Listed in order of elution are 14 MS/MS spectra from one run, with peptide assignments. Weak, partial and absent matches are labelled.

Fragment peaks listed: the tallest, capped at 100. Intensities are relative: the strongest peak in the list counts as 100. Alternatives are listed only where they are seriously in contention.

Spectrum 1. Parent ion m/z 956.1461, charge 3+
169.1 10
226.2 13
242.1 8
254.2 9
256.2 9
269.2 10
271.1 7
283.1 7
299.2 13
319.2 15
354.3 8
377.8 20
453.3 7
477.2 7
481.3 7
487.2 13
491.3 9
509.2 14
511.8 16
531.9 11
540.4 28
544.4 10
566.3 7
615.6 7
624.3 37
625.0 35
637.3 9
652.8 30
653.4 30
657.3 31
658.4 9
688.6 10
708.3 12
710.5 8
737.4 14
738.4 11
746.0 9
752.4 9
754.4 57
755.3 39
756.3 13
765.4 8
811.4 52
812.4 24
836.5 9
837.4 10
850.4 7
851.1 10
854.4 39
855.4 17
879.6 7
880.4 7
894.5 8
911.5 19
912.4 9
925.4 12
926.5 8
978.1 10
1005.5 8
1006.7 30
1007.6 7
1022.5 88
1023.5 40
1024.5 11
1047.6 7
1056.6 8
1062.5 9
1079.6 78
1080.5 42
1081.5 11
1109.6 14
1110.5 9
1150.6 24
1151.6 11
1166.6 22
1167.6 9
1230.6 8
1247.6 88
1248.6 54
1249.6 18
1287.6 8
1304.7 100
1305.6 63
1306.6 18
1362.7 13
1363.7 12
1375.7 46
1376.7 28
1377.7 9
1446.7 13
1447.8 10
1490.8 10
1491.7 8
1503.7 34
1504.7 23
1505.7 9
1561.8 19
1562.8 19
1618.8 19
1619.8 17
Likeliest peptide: LQPLTSGSAGPAQPGSVAGAGPGPTEGFTEK
ID confidence: 85%
Labelled peaks: b2 242.1, y10++ 531.9, y13++ 624.3, b14++ 653.4, y6 710.5, y7 811.4, y7 M+1 812.4, b9-H2O 837.4, y21++ 978.1, y22++ 1006.7, y10 1062.5, y13-NH3 1230.6, y13 1247.6, y13 M+1 1248.6, b15 1362.7, b15 M+1 1363.7, y17 1561.8, y17 M+1 1562.8

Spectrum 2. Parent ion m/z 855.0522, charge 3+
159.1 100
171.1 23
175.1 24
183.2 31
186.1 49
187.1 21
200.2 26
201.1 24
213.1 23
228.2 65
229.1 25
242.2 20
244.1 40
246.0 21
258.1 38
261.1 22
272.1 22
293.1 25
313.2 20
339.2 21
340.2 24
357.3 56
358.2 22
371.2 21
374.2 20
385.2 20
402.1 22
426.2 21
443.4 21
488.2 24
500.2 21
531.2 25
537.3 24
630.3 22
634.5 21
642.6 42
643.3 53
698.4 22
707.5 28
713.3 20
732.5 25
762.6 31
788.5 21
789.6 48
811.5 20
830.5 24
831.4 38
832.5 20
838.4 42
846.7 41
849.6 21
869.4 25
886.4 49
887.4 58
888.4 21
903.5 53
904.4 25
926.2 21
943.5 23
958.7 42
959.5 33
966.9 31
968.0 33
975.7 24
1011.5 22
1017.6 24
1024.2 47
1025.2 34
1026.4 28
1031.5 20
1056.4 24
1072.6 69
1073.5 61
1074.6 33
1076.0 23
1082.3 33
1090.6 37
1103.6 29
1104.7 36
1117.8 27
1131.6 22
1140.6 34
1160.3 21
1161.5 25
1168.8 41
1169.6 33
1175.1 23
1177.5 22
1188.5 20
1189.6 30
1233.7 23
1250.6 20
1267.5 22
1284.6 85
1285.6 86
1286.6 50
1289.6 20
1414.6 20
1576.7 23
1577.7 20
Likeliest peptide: LNEC[+57.0215]LQ[+0.9840]EVYEPDWPGRDEANK
ID confidence: 30%
Other contenders: LNEC[+57.0215]LQEVYEPDWPGRDEAN[+0.9840]K (10%); LNEC[+57.0215]LQEVYEPDWPGRDEANK with an M+1 precursor (10%)
Labelled peaks for the leading candidate: immonium W 159.1, a2 200.2, b2 228.2, y2 261.1, b3-H2O 339.2, b3-NH3 340.2, b3 357.3, b4-NH3 500.2, b5 630.3, y11++ 643.3, y12++ 707.5, y6 732.5, y14++ 838.4, y8-NH3 869.4, y8 886.4, y17++ 1024.2, y9 1072.6, y19++ 1168.8, y11 1284.6, y11 M+1 1285.6, y13 1576.7, y13 M+1 1577.7

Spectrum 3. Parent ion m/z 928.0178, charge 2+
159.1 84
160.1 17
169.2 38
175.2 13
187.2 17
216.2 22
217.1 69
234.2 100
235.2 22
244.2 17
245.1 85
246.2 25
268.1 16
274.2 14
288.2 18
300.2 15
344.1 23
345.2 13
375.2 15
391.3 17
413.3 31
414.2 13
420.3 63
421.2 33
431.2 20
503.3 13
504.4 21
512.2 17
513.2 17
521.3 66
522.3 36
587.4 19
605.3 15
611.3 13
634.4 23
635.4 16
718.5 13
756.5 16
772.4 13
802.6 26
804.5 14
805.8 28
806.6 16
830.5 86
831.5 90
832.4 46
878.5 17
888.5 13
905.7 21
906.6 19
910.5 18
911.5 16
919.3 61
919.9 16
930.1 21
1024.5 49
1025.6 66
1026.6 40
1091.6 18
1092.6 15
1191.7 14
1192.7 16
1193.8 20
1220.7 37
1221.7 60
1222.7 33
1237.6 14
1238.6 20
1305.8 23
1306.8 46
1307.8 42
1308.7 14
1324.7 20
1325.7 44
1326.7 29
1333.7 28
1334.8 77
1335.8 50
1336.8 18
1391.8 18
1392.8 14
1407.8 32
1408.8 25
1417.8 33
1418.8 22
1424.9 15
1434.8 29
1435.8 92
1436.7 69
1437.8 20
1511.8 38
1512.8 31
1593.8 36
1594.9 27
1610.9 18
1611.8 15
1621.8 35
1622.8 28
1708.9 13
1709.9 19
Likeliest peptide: no peptide assigned

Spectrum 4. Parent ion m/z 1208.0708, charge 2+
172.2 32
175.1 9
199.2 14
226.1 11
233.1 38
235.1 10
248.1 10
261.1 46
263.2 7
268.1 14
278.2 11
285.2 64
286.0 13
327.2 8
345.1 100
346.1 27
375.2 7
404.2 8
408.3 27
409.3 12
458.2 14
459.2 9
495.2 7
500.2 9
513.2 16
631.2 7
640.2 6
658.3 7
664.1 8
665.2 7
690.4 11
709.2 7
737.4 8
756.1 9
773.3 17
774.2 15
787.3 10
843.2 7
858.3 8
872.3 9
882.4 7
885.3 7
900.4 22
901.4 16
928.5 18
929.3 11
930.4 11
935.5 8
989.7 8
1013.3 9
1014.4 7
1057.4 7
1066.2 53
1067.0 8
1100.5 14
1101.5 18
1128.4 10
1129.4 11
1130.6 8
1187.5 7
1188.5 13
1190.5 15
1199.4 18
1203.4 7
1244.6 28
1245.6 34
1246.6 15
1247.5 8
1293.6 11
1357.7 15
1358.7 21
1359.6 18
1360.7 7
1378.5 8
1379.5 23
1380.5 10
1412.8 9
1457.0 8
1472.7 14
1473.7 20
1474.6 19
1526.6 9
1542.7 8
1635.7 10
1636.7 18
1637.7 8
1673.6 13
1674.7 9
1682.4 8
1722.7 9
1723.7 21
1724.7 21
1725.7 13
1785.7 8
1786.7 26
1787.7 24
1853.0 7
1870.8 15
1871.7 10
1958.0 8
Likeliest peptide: NGLPYFSYDLGSGDTHTMIPTK with an M+1 precursor
ID confidence: 99%
Labelled peaks: b2 172.2, y2 248.1, b3-NH3 268.1, b3 285.2, y3-H2O 327.2, y3 345.1, y4 458.2, y6 690.4, y8 928.5, y8 M+1 929.3, y17++ 935.5, b9 1057.4, y10 1100.5, y11 1187.5, y12 1244.6, y13 1357.7, y14 1472.7, y15 1635.7, y16 1722.7

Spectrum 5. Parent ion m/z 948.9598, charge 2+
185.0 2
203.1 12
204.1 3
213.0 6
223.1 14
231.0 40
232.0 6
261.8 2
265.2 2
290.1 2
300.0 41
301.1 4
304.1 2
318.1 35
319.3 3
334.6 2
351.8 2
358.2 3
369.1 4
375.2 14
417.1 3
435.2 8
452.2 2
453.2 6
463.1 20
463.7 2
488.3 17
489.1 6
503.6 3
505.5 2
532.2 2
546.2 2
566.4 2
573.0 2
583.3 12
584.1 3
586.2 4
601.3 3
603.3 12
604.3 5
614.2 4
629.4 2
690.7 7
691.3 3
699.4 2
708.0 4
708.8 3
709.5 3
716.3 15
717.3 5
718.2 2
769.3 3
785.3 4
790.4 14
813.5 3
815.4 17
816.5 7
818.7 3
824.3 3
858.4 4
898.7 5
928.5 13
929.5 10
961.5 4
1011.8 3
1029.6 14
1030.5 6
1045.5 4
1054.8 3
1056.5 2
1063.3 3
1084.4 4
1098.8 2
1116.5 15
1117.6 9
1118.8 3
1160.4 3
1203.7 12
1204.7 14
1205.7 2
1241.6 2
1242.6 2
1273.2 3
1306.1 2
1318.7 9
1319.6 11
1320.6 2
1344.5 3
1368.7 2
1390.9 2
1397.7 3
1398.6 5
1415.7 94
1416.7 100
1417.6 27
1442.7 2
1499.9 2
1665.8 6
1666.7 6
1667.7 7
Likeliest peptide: TESYPDSSTLVIDIAER with an M+1 precursor
ID confidence: 55%
Labelled peaks: a2 203.1, b2-H2O 213.0, b2 231.0, a3 290.1, b3-H2O 300.0, y2 304.1, b3 318.1, y3-NH3 358.2, y3 375.2, a4 453.2, b4-H2O 463.1, y4 488.3, y4 M+1 489.1, y5-NH3 586.2, y5 603.3, y5 M+1 604.3, y6 716.3, y6 M+1 717.3, y7 815.4, y7 M+1 816.5, y8 928.5, y9 1029.6, y9 M+1 1030.5, y10 1116.5, y10 M+1 1117.6, y11 1203.7, y12 1318.7, y13-H2O 1397.7, y13 1415.7, y13 M+1 1416.7, y15 1665.8, y15 M+1 1666.7

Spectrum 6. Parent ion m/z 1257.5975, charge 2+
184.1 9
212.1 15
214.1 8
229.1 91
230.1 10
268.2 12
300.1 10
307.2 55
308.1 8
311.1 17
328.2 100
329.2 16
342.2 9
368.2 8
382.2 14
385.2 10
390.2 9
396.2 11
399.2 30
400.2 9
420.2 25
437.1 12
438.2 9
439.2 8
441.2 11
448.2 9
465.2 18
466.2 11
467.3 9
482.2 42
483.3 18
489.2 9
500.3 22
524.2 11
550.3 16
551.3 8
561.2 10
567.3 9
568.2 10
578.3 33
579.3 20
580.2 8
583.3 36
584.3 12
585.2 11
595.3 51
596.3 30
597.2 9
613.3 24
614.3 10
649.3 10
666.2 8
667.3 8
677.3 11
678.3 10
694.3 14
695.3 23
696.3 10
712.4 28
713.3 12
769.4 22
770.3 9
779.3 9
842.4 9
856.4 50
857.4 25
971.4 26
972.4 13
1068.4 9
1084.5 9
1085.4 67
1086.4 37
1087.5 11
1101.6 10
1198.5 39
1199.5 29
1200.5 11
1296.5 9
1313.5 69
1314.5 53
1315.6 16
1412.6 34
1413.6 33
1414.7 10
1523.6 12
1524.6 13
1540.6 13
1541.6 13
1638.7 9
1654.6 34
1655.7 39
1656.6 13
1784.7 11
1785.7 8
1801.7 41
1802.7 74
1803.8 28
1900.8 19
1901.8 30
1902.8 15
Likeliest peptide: NNVATLVFNQVDIN[+0.9840]DSGEYIC[+57.0215]K
ID confidence: 75%
Other contenders: NNVATLVFNQVDINDSGEYIC[+57.0215]K with an M+1 precursor (5%)
Labelled peaks for the leading candidate: b2-NH3 212.1, b2 229.1, a3 300.1, y2 307.2, b3-NH3 311.1, b3 328.2, b4-NH3 382.2, b4 399.2, b4 M+1 400.2, y3 420.2, b5-H2O 482.2, b5 500.3, y4 583.3, y4 M+1 584.3, b6-H2O 595.3, b6 613.3, b6 M+1 614.3, y5-H2O or b7-H2O 694.3, b7-NH3 or y5-NH3 695.3, b7 or y5 712.4, y6 769.4, y6 M+1 770.3, b8-NH3 842.4, y7 856.4, y7 M+1 857.4, y8 971.4, y8 M+1 972.4, y9-H2O 1068.4, b10-NH3 1084.5, y9 1086.4, y9 M+1 1087.5, b10 1101.6, y10 1199.5, y11 1314.5, y12 1413.6, y12 M+1 1414.7, y13-NH3 1524.6, y14-NH3 1638.7, y14 1655.7, y14 M+1 1656.6, y15 1802.7, y15 M+1 1803.8, y16 1901.8, y16 M+1 1902.8

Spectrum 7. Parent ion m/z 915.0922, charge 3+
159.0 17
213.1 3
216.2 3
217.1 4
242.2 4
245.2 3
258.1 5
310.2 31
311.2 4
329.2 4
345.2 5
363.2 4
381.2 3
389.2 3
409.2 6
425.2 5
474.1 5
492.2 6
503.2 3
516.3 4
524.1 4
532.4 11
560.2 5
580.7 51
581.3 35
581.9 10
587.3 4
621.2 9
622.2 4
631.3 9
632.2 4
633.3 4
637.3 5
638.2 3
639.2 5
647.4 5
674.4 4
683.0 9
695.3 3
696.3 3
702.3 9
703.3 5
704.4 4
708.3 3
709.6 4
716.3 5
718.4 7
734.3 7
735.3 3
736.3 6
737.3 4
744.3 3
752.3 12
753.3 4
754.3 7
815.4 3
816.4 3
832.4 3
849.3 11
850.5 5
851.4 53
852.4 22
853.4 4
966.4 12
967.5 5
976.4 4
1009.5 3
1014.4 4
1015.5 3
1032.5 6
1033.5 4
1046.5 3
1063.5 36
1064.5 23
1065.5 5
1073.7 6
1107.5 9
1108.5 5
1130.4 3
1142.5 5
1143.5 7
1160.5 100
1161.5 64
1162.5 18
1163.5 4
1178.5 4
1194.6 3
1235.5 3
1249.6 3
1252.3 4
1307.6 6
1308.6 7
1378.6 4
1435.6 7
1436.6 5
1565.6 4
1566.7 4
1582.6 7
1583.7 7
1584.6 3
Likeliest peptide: FSQEEIKNMWAAFPPDVGGN[+0.9840]VDYK
ID confidence: 75%
Other contenders: FSQEEIKNMWAAFPPDVGGNVDYK with an M+1 precursor (10%)
Deamidation and a 13C precursor both add about 1 Da.
Labelled peaks for the leading candidate: immonium W 159.0, b2-H2O 217.1, y2 310.2, b3-H2O 345.2, b3 363.2, y3 425.2, b4-H2O 474.1, b4 492.2, y11++ 581.3, b5 621.2, y5 639.2, b11++ 683.0, b6-H2O 716.3, b12++ 718.4, b6 734.3, y7-NH3 736.3, y8 852.4, y8 M+1 853.4, b8 976.4, y10-H2O 1046.5, y10 1064.5, y10 M+1 1065.5, b9 1107.5, b9 M+1 1108.5, y11-H2O 1143.5, b21++ 1160.5, y11 1161.5, y11 M+1 1162.5, y12 1308.6, b12 1435.6, b12 M+1 1436.6, b13 1582.6, b13 M+1 1583.7

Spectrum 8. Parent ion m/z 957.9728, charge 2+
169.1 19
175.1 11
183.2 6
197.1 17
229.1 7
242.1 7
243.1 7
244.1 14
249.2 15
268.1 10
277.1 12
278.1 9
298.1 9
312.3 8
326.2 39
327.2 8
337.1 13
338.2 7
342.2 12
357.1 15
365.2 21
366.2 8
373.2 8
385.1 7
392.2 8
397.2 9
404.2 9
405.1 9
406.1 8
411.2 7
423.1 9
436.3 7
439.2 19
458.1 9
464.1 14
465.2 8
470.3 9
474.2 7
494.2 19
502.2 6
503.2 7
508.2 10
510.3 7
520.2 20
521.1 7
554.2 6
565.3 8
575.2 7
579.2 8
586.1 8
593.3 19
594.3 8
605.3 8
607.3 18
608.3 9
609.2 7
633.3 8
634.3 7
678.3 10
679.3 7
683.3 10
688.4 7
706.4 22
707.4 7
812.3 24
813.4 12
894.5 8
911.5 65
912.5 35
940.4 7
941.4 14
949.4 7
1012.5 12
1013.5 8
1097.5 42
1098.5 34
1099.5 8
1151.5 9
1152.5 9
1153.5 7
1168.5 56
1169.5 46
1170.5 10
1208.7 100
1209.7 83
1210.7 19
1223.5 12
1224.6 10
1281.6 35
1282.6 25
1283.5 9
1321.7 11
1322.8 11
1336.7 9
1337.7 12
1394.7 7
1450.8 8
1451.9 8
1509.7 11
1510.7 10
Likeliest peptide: YLQDLLAWVEENQHR with an M+1 precursor
ID confidence: 75%
Other contenders: YLQ[+0.9840]DLLAWVEENQHR (5%)
Deamidation and a 13C precursor both add about 1 Da.
Labelled peaks for the leading candidate: y1 175.1, a2 249.2, b2 277.1, y2 312.3, b3 405.1, y3-NH3 423.1, b4-H2O 502.2, b4-NH3 503.2, b4 520.2, b4 M+1 521.1, y4 554.2, a5 605.3, b5 633.3, y5 683.3, y6 812.3, y6 M+1 813.4, y7-NH3 894.5, y7 911.5, y7 M+1 912.5, y8 1097.5, y8 M+1 1098.5, y9-NH3 1151.5, y9 1168.5, y9 M+1 1169.5, y10 1281.6, y10 M+1 1282.6, y11 1394.7, y12 1509.7, y12 M+1 1510.7

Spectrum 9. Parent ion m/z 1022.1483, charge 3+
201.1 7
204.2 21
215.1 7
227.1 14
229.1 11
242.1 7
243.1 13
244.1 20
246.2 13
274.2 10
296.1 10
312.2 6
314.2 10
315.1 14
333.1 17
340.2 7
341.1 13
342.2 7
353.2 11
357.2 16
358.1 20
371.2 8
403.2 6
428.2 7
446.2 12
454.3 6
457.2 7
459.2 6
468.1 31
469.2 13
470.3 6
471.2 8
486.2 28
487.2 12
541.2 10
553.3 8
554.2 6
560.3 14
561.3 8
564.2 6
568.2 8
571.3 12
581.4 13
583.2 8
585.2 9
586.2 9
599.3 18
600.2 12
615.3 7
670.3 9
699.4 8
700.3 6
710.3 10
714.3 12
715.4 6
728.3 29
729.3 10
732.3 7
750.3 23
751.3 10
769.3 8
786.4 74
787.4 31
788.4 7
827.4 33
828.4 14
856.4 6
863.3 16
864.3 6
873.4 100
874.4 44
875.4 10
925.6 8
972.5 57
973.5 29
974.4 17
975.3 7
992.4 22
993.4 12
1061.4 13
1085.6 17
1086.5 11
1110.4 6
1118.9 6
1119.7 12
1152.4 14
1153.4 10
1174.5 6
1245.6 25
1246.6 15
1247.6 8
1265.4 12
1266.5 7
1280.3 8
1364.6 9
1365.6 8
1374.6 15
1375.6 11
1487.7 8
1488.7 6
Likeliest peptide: ELQDIEVPESYSGELEC[+57.0215]IVSPENIEGK with an M+1 precursor
ID confidence: 80%
Labelled peaks: y2 204.2, a2 215.1, b2 243.1, y3-H2O 315.1, y3 333.1, b3-H2O 353.2, b3 371.2, y4 446.2, b4-H2O 468.1, b4 486.2, b4 M+1 487.2, y5 560.3, b5-H2O 581.4, b5 599.3, b6-H2O 710.3, b6 728.3, b6 M+1 729.3, y7-NH3 769.3, y7 786.4, y7 M+1 787.4, b7 827.4, b7 M+1 828.4, y8-NH3 856.4, y8 873.4, y8 M+1 874.4, y9 972.5, y9 M+1 973.5, y10 1085.6, y10 M+1 1086.5, y20++ 1118.9, y11 1245.6, y11 M+1 1246.6, y12 1374.6, y12 M+1 1375.6, y13 1487.7, y13 M+1 1488.7

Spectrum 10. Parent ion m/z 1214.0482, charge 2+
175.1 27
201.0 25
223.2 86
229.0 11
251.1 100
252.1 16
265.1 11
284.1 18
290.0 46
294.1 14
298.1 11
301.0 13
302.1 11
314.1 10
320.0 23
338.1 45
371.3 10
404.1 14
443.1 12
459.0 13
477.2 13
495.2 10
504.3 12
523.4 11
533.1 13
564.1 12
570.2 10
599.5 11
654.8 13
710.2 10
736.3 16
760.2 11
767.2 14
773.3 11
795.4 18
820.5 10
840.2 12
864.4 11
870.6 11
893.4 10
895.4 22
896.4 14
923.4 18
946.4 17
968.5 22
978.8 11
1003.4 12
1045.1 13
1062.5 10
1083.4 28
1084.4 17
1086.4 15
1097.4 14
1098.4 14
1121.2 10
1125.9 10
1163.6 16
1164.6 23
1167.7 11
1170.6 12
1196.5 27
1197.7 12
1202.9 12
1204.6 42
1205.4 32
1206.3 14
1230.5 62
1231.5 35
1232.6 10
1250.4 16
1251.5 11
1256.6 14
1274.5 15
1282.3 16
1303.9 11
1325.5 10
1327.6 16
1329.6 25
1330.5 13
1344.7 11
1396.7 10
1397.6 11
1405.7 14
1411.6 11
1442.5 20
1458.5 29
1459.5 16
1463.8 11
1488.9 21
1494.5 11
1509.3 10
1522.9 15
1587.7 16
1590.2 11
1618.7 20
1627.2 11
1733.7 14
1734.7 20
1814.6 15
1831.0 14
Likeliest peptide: HLSPEEFQEVFGMSIEEFDR with an M+1 precursor
ID confidence: 50%
Other contenders: HLSPEEFQ[+0.9840]EVFGMSIEEFDR (25%)
Deamidation and a 13C precursor both add about 1 Da.
Labelled peaks for the leading candidate: y1 175.1, a2 223.2, b2 251.1, y2 290.0, b3 338.1, b7 840.2, y7 895.4, y7 M+1 896.4, b8 968.5, y17++ 1045.1, y9 1083.4, y9 M+1 1084.4, b9 1097.4, b10 1196.5, parent-H2O++ 1204.6, y10 1230.5, y10 M+1 1231.5, b11-H2O 1325.5, y11 1329.6, y11 M+1 1330.5, y12 1458.5, y12 M+1 1459.5, b14 1618.7, y14 1733.7

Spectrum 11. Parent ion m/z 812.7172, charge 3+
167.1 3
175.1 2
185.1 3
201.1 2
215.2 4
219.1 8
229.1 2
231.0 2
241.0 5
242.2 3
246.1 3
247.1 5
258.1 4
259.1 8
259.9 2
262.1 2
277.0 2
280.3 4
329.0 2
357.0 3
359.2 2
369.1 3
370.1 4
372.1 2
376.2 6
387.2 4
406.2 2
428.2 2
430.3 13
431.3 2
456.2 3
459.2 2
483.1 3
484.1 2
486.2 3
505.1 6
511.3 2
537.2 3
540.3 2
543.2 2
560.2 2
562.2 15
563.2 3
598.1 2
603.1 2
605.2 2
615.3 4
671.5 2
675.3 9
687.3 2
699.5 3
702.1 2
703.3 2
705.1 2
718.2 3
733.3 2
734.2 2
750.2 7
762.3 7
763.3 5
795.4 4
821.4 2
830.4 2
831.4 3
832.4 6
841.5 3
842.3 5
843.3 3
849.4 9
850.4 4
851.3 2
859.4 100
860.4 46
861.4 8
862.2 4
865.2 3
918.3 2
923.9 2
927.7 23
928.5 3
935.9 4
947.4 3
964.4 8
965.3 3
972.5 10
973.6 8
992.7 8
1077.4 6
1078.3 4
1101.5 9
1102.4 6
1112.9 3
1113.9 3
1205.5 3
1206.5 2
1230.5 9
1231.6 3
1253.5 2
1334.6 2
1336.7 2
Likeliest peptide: VFEEMNVDLQEELPSLWNSR with an M+1 precursor
ID confidence: 55%
Other contenders: VFEEMNVDLQ[+0.9840]EELPSLWNSR (15%); VFEEMN[+0.9840]VDLQEELPSLWNSR (5%)
Labelled peaks for the leading candidate: y1 175.1, a2 219.1, b2 247.1, y2 262.1, y7++ 430.3, b4 505.1, y4 562.2, y4 M+1 563.2, y5 675.3, b6-NH3 733.3, b6 750.2, y6 762.3, y7-NH3 842.3, b7 849.4, b7 M+1 850.4, y7 859.4, y7 M+1 860.4, b8 964.4, b8 M+1 965.3, y8 972.5, b9 1077.4, b9 M+1 1078.3, y9 1101.5, y9 M+1 1102.4, b10 1205.5, b10 M+1 1206.5, y10 1230.5, y10 M+1 1231.6, b11 1334.6

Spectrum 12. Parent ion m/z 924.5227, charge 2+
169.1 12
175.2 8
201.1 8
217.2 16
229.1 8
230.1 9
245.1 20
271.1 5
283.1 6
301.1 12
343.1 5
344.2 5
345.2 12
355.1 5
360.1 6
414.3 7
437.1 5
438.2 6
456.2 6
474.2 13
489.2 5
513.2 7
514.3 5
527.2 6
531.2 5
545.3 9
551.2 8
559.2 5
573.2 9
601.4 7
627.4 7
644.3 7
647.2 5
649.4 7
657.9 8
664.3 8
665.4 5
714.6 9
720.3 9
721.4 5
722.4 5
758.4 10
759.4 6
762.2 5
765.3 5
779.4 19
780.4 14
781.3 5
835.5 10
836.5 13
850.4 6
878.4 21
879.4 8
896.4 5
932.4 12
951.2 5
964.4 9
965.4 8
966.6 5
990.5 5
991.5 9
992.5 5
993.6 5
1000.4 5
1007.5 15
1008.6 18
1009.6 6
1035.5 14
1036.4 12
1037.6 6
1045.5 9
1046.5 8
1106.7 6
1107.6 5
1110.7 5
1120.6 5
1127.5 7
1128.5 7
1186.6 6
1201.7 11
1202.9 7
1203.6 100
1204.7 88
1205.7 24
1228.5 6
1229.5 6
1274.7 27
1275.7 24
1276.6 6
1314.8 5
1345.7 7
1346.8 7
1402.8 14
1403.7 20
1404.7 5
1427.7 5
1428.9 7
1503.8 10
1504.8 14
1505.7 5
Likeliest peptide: LMVTGAAPVSATVLTFLR with an M+1 precursor
ID confidence: 50%
Labelled peaks: y1 175.2, a2 217.2, b2 245.1, y2-NH3 271.1, b3 344.2, a5 474.2, a6 545.3, b6 573.2, b7 644.3, y5 649.4, y9-NH3 990.5, y9 1007.5, y10 1106.7, y10 M+1 1107.6, y11-NH3 1186.6, y11 1203.6, y11 M+1 1204.7, y12 1274.7, y12 M+1 1275.7, y13 1345.7, y13 M+1 1346.8, y14 1402.8, y15 1503.8

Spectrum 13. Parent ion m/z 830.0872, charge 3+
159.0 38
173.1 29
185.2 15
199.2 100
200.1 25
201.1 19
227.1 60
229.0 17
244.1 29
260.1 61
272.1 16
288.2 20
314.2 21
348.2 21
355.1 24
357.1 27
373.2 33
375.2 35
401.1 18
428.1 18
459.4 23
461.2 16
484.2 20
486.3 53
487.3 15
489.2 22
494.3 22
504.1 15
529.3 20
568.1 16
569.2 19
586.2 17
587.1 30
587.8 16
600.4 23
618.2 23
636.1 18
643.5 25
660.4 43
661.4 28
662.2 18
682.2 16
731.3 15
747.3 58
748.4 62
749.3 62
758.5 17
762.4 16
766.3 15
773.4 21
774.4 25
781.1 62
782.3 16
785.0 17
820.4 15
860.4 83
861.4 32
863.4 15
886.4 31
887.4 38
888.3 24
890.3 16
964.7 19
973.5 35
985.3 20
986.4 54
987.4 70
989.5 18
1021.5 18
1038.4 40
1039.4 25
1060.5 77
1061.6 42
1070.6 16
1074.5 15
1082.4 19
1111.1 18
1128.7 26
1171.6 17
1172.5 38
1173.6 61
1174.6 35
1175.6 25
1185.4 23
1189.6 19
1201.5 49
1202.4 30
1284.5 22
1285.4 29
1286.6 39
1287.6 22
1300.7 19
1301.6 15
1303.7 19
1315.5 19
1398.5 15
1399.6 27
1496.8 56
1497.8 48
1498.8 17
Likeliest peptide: ALYFWNNEYILSLIEENIDK with an M+1 precursor
ID confidence: 75%
Other contenders: ALYFWNN[+0.9840]EYILSLIEENIDK (5%); ALYFWN[+0.9840]NEYILSLIEENIDK (5%)
Labelled peaks for the leading candidate: immonium W 159.0, b2 185.2, y2-H2O 244.1, b3 348.2, y3-H2O 357.1, y3 375.2, y4 489.2, y10++ 587.1, y5 618.2, y6 747.3, y7 860.4, y7 M+1 861.4, y8 973.5, b8 1038.4, b8 M+1 1039.4, y9 1060.5, y9 M+1 1061.6, y17++ 1070.6, y10 1173.6, y10 M+1 1174.6, b9 1201.5, b9 M+1 1202.4, y11 1286.6, y11 M+1 1287.6

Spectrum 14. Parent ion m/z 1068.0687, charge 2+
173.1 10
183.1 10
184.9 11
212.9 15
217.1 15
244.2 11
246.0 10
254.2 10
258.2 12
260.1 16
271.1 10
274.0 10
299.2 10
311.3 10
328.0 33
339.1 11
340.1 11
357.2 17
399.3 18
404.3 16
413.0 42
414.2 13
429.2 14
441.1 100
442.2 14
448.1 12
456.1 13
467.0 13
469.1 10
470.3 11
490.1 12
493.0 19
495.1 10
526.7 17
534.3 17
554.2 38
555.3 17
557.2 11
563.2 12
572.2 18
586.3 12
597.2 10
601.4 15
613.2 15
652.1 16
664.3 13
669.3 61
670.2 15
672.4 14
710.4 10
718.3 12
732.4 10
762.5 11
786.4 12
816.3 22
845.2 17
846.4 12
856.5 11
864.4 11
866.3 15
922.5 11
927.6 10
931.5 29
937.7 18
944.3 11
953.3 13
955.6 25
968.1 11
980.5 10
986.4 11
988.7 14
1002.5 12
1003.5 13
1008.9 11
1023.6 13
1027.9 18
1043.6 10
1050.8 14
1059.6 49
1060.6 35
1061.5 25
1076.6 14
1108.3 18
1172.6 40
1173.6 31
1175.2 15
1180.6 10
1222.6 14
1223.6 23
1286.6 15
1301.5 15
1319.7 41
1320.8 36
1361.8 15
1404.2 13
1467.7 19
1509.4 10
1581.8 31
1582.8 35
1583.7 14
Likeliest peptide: ESEIID[-18.0106]FFLGASLKDEVLK
ID confidence: 80%
Other contenders: ESE[-18.0106]IIDFFLGASLKDEVLK (5%)
The fragments leave the site open.
Labelled peaks for the leading candidate: b2 217.1, y2 260.1, b3-H2O 328.0, b4-H2O 441.1, b4-H2O M+1 442.2, y4-H2O 470.3, b5-H2O 554.2, b5-H2O M+1 555.3, b5 572.2, y5-NH3 586.3, b6 669.3, b6 M+1 670.2, b7 816.3, y8 931.5, y9 1002.5, y18++ 1003.5, y10 1059.6, y10 M+1 1060.6, b9 1076.6, y11 1172.6, y11 M+1 1173.6, y12 1319.7, y12 M+1 1320.8

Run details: The sample analysed here came from Homo sapiens. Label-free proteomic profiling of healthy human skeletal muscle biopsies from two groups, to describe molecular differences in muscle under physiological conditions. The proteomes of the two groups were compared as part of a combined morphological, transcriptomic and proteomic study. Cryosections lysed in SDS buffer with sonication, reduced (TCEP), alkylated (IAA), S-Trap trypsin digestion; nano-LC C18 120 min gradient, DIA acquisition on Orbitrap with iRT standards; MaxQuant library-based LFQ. Experimental condition: material: skeletal muscle biopsy; clinical group: healthy (no neuromuscular disorder); extract: whole tissue protein lysate, tryptic digest. Peptides were generated by digestion with trypsin. Fragmentation was carried out by HCD, with Orbitrap Fusion Lumos as the instrument. The fragment scans are low resolution (about ±0.5 m/z).